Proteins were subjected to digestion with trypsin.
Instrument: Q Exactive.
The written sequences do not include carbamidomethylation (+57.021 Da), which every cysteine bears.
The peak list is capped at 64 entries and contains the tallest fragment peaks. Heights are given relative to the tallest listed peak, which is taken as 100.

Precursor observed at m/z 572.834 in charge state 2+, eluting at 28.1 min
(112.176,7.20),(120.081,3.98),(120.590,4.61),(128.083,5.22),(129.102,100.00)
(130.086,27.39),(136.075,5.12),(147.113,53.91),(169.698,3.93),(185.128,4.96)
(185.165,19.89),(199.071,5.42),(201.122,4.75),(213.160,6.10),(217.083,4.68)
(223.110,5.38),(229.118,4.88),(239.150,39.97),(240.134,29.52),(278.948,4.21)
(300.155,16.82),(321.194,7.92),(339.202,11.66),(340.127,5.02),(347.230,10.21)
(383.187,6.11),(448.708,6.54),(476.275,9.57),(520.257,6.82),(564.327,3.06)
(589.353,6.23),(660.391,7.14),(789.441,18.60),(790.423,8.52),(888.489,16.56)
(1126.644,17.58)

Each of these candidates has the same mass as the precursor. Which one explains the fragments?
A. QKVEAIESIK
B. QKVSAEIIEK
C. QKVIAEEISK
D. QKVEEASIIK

Choice A, QKVEAIESIK. A count of matched b and y ions gives 7 for A, 3 for B, 5 for C and 4 for D.

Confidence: 99%
Peak assignments: 129.102: y1-18 | 147.113: y1 | 239.150: b2-18 | 240.134: b2-17 | 130.086: y1-17 | 789.441: y7 | 300.155: VEA internal | 888.489: y8 | 339.202: b3-17 | 347.230: y3 | 476.275: y4 | 660.391: y6 | 589.353: y5 | 199.071: ES-18 internal | 185.128: AI internal | 229.118: VE internal | 201.122: SI internal | 217.083: ES internal | 564.327: prec-17^2+